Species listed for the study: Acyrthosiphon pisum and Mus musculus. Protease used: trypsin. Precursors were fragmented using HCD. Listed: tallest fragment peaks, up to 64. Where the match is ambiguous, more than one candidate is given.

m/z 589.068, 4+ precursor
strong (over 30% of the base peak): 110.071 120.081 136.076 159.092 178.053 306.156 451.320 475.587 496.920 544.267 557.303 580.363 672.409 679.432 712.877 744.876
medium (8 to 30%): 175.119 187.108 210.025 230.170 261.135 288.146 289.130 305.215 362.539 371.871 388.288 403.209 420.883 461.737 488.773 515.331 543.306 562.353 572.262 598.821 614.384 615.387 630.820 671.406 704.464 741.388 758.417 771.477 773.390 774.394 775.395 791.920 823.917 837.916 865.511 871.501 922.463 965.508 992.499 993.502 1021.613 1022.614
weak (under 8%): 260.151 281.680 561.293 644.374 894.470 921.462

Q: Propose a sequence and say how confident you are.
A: RK(+304.21)EEEHM(+15.99)IDWVEK(+304.21) (confidence 99%)

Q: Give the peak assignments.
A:
| m/z | ion |
|---|---|
| 110.071 | immonium H |
| 159.092 | immonium W |
| 281.680 | y2-H2O^2 |
| 305.215 | whole tag |
| 371.871 | b6^3 |
| 420.883 | b7^3 |
| 451.320 | y1 |
| 488.773 | b5^2 |
| 496.920 | b9^3 |
| 557.303 | b6^2 |
| 562.353 | y2-H2O |
| 580.363 | y2 |
| 630.820 | b7^2 |
| 679.432 | y3 |
| 744.876 | b9^2 |
| 837.916 | b10^2 |
| 865.511 | y4 |

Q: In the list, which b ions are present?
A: b5, b6, b7, b9 and b10.

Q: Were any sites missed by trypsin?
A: 2, on the C-terminal side of R1 and K2.

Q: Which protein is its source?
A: ATP synthase peripheral stalk subunit b, mitochondrial (Atp5pb, Q9CQQ7, Mus musculus), residues 209 to 221.